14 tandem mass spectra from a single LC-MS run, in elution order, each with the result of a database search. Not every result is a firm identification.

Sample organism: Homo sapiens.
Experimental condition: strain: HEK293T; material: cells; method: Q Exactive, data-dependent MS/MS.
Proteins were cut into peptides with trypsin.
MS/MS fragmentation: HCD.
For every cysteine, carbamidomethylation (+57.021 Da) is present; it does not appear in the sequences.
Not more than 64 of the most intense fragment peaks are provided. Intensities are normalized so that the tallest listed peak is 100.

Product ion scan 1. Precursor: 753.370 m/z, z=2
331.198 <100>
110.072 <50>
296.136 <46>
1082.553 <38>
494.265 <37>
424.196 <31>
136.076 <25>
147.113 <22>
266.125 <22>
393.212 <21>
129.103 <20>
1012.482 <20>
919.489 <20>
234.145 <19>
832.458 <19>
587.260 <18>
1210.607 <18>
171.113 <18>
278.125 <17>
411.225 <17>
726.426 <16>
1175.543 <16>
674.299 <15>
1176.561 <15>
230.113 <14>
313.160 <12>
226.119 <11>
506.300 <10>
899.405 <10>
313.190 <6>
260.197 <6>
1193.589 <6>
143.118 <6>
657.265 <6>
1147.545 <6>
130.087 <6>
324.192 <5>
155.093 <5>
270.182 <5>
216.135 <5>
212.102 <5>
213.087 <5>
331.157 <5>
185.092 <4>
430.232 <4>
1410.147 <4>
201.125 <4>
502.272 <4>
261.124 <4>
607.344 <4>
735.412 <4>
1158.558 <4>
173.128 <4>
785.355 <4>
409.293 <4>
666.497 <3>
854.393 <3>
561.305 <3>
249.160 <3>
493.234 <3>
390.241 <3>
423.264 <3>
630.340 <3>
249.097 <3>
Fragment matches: 147.113 = y1, 234.145 = y2, 331.198 = y3, 494.265 = y4, 607.344 = y5, 735.412 = y6, 832.458 = y7, 919.489 = y8, 1082.553 = y9, 1210.607 = y10, 296.136 = b3, 424.196 = b4, 587.260 = b5, 674.299 = b6, 899.405 = b8, 1012.482 = b9, 1175.543 = b10, 129.103 = y1-H2O, 130.087 = y1-NH3, 216.135 = y2-H2O, 313.190 = y3-H2O, 1193.589 = y10-NH3, 278.125 = b3-H2O, 657.265 = b6-NH3, 185.092 = internal SP, 226.119 = internal PQ, 261.124 = internal YP, 266.125 = internal HQ, 110.072 = Imm-H, 136.076 = Imm-Y
Matches:
  SAHQYSPQLYPSK [0.90]
Molecular formula: C68H100N18O21 | Calculated monoisotopic mass: 1504.7310 Da | Cleavages seen: 10 of 12 | Protein: Protein phosphatase EYA4 (EYA4, O95677) | Species: Homo sapiens

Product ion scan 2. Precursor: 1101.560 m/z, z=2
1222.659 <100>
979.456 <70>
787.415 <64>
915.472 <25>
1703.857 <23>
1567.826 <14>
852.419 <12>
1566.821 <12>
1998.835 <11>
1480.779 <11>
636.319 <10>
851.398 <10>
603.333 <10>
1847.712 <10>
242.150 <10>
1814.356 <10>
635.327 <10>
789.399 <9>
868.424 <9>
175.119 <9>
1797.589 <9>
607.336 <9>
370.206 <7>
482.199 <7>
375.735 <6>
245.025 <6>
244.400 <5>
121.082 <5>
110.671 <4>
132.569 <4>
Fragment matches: 175.119 = y1, 603.333 = y5, 787.415 = y7, 915.472 = y8, 1222.659 = y11, 1703.857 = y15, 852.419 = y15(2+), 242.150 = b2, 370.206 = b3, 635.327 = b5, 851.398 = b7, 979.456 = b8, 607.336 = a5, 482.199 = internal QHSE
Matches:
  LQQQHSEQPPLQPSPVMTR with an M+1 precursor [0.90]
Molecular formula: C94H153N29O30S | Calculated monoisotopic mass: 2200.1059 Da | Cleavages seen: 10 of 18 | Protein: Torsin-1A-interacting protein 1 (TOR1AIP1, Q5JTV8) | Species: Homo sapiens

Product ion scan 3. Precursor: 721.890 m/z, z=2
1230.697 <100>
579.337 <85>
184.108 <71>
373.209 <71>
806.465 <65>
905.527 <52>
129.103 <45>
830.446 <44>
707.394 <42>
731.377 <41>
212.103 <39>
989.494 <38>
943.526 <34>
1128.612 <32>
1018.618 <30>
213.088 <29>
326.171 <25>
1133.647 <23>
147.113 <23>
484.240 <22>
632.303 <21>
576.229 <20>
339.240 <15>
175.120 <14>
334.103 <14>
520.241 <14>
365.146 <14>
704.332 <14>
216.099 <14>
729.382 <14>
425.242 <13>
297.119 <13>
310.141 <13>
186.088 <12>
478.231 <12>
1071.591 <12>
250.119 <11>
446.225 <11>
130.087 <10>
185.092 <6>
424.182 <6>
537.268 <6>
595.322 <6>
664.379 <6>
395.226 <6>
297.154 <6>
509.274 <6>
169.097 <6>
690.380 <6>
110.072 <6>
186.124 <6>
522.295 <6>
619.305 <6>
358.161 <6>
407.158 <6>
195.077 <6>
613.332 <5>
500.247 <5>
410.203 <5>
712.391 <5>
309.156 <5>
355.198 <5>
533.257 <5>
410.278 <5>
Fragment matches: 175.120 = y1, 579.337 = y5, 707.394 = y6, 806.465 = y7, 905.527 = y8, 1018.618 = y9, 1133.647 = y10, 1230.697 = y11, 664.379 = y12(2+), 212.103 = b2, 309.156 = b3, 424.182 = b4, 537.268 = b5, 395.226 = y7-NH3(2+), 195.077 = b2-NH3, 407.158 = b4-NH3, 520.241 = b5-NH3, 619.305 = b6-NH3, 184.108 = a2, 509.274 = a5, 712.391 = prec-H2O(2+), 185.092 = internal PD-CO, 213.088 = internal PD, 310.141 = internal PPD, 326.171 = internal PDI, 425.242 = internal PDIV, 522.295 = internal PPDIV, 110.072 = Imm-H
Matches:
  NPPDIVVQPGHIR with an M+1 precursor [0.80]
  N(+0.98)PPDIVVQPGHIR [0.10]
Protein: Myelin protein zero-like protein 1 (MPZL1, O95297) | Species: Homo sapiens
Apparently also in the isolation window: VSQGQLVVMQPEK (2+, m/z 721.89): 147.113 = y1, 373.209 = y3, 500.247 = b5, 613.332 = b6, 731.377 = y6, 830.446 = y7, 943.526 = y8, 1071.591 = y9, 1128.612 = y10

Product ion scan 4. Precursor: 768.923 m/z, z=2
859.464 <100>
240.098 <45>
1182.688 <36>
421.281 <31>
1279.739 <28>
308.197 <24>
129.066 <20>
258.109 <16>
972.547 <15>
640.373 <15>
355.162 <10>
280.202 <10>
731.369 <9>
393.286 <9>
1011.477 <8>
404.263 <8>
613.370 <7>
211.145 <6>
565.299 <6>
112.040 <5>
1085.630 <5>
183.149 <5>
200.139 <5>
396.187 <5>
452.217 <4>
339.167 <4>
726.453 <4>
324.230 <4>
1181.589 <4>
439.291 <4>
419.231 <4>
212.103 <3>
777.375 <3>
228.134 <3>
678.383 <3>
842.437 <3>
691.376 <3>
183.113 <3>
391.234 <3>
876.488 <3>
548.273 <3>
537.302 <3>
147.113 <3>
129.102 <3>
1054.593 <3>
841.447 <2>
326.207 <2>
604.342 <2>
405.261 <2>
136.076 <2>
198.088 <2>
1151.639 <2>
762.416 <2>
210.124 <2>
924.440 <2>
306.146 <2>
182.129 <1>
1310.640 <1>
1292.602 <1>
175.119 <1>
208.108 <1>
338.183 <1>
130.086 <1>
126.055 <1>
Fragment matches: 147.113 = y1, 404.263 = y3, 604.342 = y5, 691.376 = y6, 762.416 = y7, 859.464 = y8, 972.547 = y9, 1085.630 = y10, 1182.688 = y11, 1279.739 = y12, 640.373 = y12(2+), 258.109 = b2, 355.162 = b3, 452.217 = b4, 565.299 = b5, 678.383 = b6, 129.102 = y1-H2O, 130.086 = y1-NH3, 841.447 = y8-H2O, 842.437 = y8-NH3, 240.098 = b2-H2O, 548.273 = b5-NH3, 537.302 = a5, 183.149 = internal PL-CO, 211.145 = internal PL, 308.197 = internal PPL, 324.230 = internal PLL, 421.281 = internal PPLL
Matches:
  (+42.01)-SQPPLLPASAETRK [0.99]
Molecular formula: C67H113N19O22 | Calculated monoisotopic mass: 1535.8308 Da | Cleavages seen: 10 of 13 | Protein: Dedicator of cytokinesis protein 9 (DOCK9, Q9BZ29) | Species: Homo sapiens

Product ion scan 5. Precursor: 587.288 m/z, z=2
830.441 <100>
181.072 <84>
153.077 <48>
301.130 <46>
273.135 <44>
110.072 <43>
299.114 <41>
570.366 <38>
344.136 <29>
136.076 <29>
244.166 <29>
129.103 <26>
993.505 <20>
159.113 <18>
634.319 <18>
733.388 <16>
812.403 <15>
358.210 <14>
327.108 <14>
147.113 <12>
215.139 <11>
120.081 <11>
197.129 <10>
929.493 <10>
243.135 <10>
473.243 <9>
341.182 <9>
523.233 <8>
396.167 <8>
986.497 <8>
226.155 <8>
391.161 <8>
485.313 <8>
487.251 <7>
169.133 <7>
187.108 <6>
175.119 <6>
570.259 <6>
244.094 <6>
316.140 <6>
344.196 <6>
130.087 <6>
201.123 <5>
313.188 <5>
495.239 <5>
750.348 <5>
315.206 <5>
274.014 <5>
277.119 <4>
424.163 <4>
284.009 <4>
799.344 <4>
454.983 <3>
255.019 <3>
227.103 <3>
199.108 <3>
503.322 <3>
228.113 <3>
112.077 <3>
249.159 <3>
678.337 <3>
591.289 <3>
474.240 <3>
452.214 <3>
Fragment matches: 147.113 = y1, 244.166 = y2, 358.210 = y3, 487.251 = y4, 634.319 = y5, 733.388 = y6, 830.441 = y7, 993.505 = y8, 181.072 = b1, 344.136 = b2, 129.103 = y1-H2O, 130.087 = y1-NH3, 226.155 = y2-H2O, 341.182 = y3-NH3, 153.077 = a1, 316.140 = a2, 169.133 = internal PV-CO, 197.129 = internal PV, 244.094 = internal EN, 277.119 = internal FE, 344.196 = internal PVF, 391.161 = internal FEN, 473.243 = internal PVFE, 110.072 = Imm-H, 120.081 = Imm-F, 136.076 = Imm-Y
Matches:
  (+43.01)-HYPVFENPK [0.99]
Molecular formula: C55H76N14O15 | Calculated monoisotopic mass: 1172.5615 Da | Cleavages seen: 8 of 8 | Protein: Double-stranded RNA-specific adenosine deaminase (ADAR, P55265) | Species: Homo sapiens

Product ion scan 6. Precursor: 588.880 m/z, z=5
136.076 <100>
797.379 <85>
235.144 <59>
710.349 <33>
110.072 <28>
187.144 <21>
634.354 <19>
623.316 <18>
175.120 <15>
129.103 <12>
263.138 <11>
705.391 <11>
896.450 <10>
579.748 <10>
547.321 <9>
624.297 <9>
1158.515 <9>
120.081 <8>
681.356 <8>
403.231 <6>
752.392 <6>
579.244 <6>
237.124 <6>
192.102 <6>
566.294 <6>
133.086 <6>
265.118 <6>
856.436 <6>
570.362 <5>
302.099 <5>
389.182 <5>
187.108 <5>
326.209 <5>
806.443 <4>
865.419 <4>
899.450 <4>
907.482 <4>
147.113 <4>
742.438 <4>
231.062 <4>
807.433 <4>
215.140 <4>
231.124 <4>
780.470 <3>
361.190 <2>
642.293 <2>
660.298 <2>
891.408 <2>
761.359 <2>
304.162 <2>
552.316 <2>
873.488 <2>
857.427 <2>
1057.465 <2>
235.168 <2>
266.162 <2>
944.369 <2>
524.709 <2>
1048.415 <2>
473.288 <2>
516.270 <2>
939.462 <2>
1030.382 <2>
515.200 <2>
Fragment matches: 175.120 = y1, 304.162 = y2, 403.231 = y3, 566.294 = y4, 623.316 = y5, 710.349 = y6, 797.379 = y7, 896.450 = y8, 263.138 = b2, 235.144 = a2, 187.108 = internal VS, 187.144 = internal TL-CO, 215.140 = internal TL, 231.062 = internal DD, 237.124 = internal YT-CO, 265.118 = internal YT, 110.072 = Imm-H, 136.076 = Imm-Y
Matches:
  VYTLNEDRQWDDRGTGHVSSGYVER with an M+1 precursor [0.90]
Molecular formula: C125H187N39O44 | Calculated monoisotopic mass: 2938.3594 Da | Cleavages seen: 9 of 24 | Protein: Serine/threonine-protein phosphatase 4 regulatory subunit 3A (PPP4R3A, Q6IN85) | Species: Homo sapiens

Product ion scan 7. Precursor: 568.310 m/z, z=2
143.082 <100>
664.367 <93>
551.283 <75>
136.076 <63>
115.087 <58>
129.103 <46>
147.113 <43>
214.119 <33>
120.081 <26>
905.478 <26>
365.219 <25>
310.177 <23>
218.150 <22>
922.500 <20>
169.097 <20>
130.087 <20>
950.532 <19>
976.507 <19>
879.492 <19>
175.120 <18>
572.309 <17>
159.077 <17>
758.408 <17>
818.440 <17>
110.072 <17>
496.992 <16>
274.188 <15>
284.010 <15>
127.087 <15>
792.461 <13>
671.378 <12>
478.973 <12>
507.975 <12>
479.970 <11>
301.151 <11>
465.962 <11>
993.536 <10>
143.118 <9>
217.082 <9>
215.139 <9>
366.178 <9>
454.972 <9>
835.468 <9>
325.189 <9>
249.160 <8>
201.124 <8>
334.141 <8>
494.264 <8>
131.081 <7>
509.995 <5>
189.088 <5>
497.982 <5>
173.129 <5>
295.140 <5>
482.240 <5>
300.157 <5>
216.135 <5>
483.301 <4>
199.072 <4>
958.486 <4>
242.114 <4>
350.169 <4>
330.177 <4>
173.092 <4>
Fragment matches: 147.113 = y1, 218.150 = y2, 365.219 = y3, 494.264 = y4, 551.283 = y5, 664.367 = y6, 835.468 = y7, 922.500 = y8, 993.536 = y9, 143.082 = b2, 214.119 = b3, 301.151 = b4, 129.103 = y1-H2O, 130.087 = y1-NH3, 201.124 = y2-NH3, 818.440 = y7-NH3, 905.478 = y8-NH3, 976.507 = y9-NH3, 115.087 = a2, 131.081 = internal AS-CO, 159.077 = internal AS, 300.157 = internal LGE, 330.177 = internal ASK(+43.01), 334.141 = internal GEF, 120.081 = Imm-F
Matches:
  AAASK(+43.01)LGEFAK [0.90]
  (+43.01)-AAASKLGEFAK [0.05]
Molecular formula: C50H82N14O16 | Calculated monoisotopic mass: 1134.6033 Da | Cleavages seen: 9 of 10

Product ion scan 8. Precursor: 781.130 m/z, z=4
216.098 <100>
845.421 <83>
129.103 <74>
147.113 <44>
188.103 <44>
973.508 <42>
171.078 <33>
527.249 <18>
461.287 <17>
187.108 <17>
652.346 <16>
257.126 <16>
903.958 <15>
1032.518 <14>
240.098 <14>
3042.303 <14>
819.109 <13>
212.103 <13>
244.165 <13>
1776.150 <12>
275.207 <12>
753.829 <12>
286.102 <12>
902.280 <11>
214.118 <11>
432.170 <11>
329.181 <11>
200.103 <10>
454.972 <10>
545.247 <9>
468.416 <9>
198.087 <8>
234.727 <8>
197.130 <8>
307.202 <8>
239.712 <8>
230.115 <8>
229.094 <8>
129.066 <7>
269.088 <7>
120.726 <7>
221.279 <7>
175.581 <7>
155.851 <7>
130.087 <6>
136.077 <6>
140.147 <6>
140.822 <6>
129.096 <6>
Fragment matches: 147.113 = y1, 275.207 = y2, 461.287 = y3, 845.421 = y7, 973.508 = y8, 903.958 = y16(2+), 216.098 = b2, 432.170 = b4, 545.247 = b5, 129.103 = y1-H2O, 130.087 = y1-NH3, 198.087 = b2-H2O, 527.249 = b5-H2O, 188.103 = a2, 200.103 = internal QA, 212.103 = internal TQ-H2O, 229.094 = internal NN, 230.115 = internal TQ, 257.126 = internal QQ, 329.181 = internal TIN
Matches:
  NTN(+0.98)TINNGTQQQAQSMTTTIKPGDDWKK [0.60]
  NTNTINN(+0.98)GTQQQAQSMTTTIKPGDDWKK [0.10]
  NTNTINNGTQQ(+0.98)QAQSMTTTIKPGDDWKK [0.05]
  NTNTINNGTQQQ(+0.98)AQSMTTTIKPGDDWKK [0.05]
  another sequence or form [0.20]
Protein: Probable ATP-dependent RNA helicase DDX6 (DDX6, P26196) | Species: Homo sapiens

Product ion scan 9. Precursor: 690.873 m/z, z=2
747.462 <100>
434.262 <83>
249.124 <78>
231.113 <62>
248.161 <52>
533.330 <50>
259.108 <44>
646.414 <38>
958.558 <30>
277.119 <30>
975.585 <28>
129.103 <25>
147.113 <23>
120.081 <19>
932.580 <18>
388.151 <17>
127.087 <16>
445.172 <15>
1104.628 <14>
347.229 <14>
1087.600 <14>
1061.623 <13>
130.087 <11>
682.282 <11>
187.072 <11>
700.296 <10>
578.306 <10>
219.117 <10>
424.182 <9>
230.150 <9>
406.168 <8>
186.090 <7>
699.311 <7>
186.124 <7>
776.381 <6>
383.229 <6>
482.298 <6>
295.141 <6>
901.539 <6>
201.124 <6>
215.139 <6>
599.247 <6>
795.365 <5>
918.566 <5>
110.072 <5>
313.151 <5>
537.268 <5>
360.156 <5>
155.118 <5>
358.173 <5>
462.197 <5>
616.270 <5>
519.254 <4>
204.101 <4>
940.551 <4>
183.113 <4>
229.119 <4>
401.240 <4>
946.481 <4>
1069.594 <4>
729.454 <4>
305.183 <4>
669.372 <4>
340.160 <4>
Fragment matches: 147.113 = y1, 248.161 = y2, 347.229 = y3, 434.262 = y4, 533.330 = y5, 646.414 = y6, 747.462 = y7, 918.566 = y8, 975.585 = y9, 1104.628 = y10, 277.119 = b2, 129.103 = y1-H2O, 130.087 = y1-NH3, 230.150 = y2-H2O, 729.454 = y7-H2O, 901.539 = y8-NH3, 958.558 = y9-NH3, 1087.600 = y10-NH3, 259.108 = b2-H2O, 388.151 = b3-H2O, 445.172 = b4-H2O, 616.270 = b5-H2O, 249.124 = a2, 183.113 = internal VT-H2O, 187.072 = internal EG, 201.124 = internal VT, 215.139 = internal TL, 340.160 = internal EGK(+43.01)-H2O, 358.173 = internal EGK(+43.01), 401.240 = internal TLVS, 120.081 = Imm-F
Matches:
  EFEGK(+43.01)TLVSVTK [0.99]
Molecular formula: C61H101N15O21 | Calculated monoisotopic mass: 1379.7296 Da | Cleavages seen: 10 of 11

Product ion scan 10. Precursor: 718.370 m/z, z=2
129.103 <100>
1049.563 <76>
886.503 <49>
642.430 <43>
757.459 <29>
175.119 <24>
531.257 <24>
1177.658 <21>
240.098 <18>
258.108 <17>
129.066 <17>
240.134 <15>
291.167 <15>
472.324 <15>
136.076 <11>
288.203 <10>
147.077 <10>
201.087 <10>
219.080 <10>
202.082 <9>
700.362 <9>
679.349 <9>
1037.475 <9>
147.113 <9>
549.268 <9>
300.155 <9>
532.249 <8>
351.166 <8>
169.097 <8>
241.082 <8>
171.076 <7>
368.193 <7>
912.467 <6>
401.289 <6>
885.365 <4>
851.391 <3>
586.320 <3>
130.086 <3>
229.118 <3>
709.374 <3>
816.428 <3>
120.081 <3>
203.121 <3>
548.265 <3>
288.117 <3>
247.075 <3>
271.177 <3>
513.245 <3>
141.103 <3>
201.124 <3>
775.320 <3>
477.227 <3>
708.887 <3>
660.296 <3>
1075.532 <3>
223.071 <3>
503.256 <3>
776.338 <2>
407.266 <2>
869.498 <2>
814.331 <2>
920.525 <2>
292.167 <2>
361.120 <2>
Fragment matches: 175.119 = y1, 288.203 = y2, 401.289 = y3, 472.324 = y4, 642.430 = y6, 757.459 = y7, 886.503 = y8, 1049.563 = y9, 1177.658 = y10, 258.108 = b2, 549.268 = b4, 271.177 = y2-NH3, 240.098 = b2-H2O, 241.082 = b2-NH3, 368.193 = b3-H2O, 531.257 = b4-H2O, 660.296 = b5-H2O, 775.320 = b6-H2O, 709.374 = prec-NH3(2+), 292.167 = internal KY, 136.076 = Imm-Y
Matches:
  EQKYEDGIALLR with an M+1 precursor [0.90]
Molecular formula: C63H103N17O21 | Calculated monoisotopic mass: 1433.7514 Da | Cleavages seen: 9 of 11 | Protein: Anaphase-promoting complex subunit 7 (ANAPC7, Q9UJX3) | Species: Homo sapiens

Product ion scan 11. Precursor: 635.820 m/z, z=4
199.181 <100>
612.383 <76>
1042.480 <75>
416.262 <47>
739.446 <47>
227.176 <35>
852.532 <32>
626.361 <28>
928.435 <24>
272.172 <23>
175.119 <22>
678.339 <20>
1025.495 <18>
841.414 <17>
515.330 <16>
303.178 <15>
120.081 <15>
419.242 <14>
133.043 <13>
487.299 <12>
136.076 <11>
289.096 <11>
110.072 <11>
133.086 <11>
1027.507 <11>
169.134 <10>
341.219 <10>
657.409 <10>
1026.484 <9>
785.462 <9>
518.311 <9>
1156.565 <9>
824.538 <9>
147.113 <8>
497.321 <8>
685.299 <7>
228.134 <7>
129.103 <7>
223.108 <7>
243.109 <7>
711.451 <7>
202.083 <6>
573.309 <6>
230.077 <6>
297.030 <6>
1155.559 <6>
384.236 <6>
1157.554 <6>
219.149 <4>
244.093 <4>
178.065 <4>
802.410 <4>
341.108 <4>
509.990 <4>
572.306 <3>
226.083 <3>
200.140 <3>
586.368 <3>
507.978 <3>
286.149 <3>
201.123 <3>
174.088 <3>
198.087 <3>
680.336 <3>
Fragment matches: 175.119 = y1, 303.178 = y2, 416.262 = y3, 515.330 = y4, 612.383 = y5, 1156.565 = y10, 384.236 = b3, 497.321 = b4, 626.361 = b5, 739.446 = b6, 852.532 = b7, 286.149 = y2-NH3, 711.451 = a6, 824.538 = a7, 341.219 = internal VLQ, 133.043 = Imm-C(cam)
Matches:
  LRNIELICQENEGENDPVLQR with an M+1 precursor [0.85]
  another sequence or form [0.15]
Molecular formula: C105H175N33O38S | Calculated monoisotopic mass: 2538.2496 Da | Cleavages seen: 11 of 20 | Protein: Microtubule-associated protein RP/EB family member 1 (MAPRE1, Q15691) | Species: Homo sapiens

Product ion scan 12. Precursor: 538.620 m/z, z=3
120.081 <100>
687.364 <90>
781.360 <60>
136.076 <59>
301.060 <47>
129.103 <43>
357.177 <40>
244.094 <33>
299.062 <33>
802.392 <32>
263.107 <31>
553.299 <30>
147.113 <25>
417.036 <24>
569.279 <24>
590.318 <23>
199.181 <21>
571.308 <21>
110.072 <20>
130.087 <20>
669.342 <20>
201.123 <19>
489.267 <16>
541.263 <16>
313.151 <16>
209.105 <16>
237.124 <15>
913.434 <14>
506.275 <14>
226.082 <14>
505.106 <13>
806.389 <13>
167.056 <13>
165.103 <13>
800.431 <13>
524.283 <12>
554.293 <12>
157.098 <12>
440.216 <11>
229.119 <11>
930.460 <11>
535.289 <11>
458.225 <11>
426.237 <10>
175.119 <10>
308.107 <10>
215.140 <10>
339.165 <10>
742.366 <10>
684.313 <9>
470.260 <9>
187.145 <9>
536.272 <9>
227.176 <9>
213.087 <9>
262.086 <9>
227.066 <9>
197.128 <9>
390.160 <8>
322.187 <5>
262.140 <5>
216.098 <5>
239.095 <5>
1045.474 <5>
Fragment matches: 147.113 = y1, 262.140 = y2, 489.267 = y4, 590.318 = y5, 687.364 = y6, 802.392 = y7, 930.460 = y8, 244.094 = b2, 357.177 = b3, 470.260 = b4, 571.308 = b5, 129.103 = y1-H2O, 130.087 = y1-NH3, 913.434 = y8-NH3, 226.082 = b2-H2O, 227.066 = b2-NH3, 339.165 = b3-H2O, 553.299 = b5-H2O, 216.098 = a2, 313.151 = internal PTN, 426.237 = internal PTNL, 458.225 = internal TLQD, 541.263 = internal PTNLD
Matches:
  QDIITLQDPTNLDK [0.99]
Molecular formula: C69H116N18O26 | Calculated monoisotopic mass: 1612.8308 Da | Cleavages seen: 11 of 13 | Protein: RING-type E3 ubiquitin-protein ligase PPIL2 (PPIL2, Q13356) | Species: Homo sapiens

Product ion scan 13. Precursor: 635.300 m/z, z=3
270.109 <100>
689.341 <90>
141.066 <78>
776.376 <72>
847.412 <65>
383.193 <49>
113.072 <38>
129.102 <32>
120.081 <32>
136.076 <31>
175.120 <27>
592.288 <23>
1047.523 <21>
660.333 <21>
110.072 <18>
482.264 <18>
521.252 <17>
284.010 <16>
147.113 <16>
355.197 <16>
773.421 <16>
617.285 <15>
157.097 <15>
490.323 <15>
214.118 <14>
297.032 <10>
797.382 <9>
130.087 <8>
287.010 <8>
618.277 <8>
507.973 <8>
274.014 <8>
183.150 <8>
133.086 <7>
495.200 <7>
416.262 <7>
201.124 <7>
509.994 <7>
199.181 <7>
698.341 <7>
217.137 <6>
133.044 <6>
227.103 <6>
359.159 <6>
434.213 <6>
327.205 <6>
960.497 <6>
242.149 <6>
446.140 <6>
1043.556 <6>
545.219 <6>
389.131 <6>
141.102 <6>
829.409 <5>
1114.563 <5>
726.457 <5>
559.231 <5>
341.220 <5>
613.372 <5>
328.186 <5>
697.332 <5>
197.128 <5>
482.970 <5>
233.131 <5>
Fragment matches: 175.120 = y1, 434.213 = y3, 521.252 = y4, 592.288 = y5, 689.341 = y6, 776.376 = y7, 847.412 = y8, 960.497 = y9, 1047.523 = y10, 829.409 = y8-H2O, 328.186 = internal IVD, 355.197 = internal PASV, 133.044 = Imm-C(cam)
Matches:
  (+42.01)-PEIVDTCSLASPASVCR [0.99]
Molecular formula: C78H130N22O29S2 | Calculated monoisotopic mass: 1902.8815 Da | Cleavages seen: 9 of 16 | Protein: Leukotriene A-4 hydrolase (LTA4H, P09960) | Species: Homo sapiens

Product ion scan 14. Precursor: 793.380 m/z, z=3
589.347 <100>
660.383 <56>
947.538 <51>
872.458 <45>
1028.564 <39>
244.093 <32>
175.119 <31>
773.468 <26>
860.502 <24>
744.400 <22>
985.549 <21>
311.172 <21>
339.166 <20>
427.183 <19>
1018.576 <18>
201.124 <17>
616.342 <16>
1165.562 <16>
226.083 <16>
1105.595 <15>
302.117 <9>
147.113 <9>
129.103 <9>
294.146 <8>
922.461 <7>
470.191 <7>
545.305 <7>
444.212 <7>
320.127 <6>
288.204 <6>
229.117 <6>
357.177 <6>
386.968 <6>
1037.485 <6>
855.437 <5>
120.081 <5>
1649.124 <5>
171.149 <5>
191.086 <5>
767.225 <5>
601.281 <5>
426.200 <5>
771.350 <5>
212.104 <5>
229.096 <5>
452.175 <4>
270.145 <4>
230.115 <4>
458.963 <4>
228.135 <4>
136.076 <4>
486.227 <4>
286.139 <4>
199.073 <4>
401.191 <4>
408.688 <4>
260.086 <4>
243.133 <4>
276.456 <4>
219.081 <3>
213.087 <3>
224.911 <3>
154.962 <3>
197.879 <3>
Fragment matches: 175.119 = y1, 288.204 = y2, 589.347 = y5, 660.383 = y6, 773.468 = y7, 860.502 = y8, 947.538 = y9, 1018.576 = y10, 1105.595 = y11, 244.093 = b2, 357.177 = b3, 486.227 = b4, 226.083 = b2-H2O, 339.166 = b3-H2O, 201.124 = internal SL, 228.135 = internal NI, 243.133 = internal IE, 120.081 = Imm-F
Matches:
  ENIEGAQDATENSASSLAPGFIR with an M+1 precursor [0.60]
  ENIEGAQ(+0.98)DATENSASSLAPGFIR [0.15]
  ENIEGAQDATEN(+0.98)SASSLAPGFIR [0.15]
Protein: Tyrosine-protein kinase ABL2 (ABL2, P42684) | Species: Homo sapiens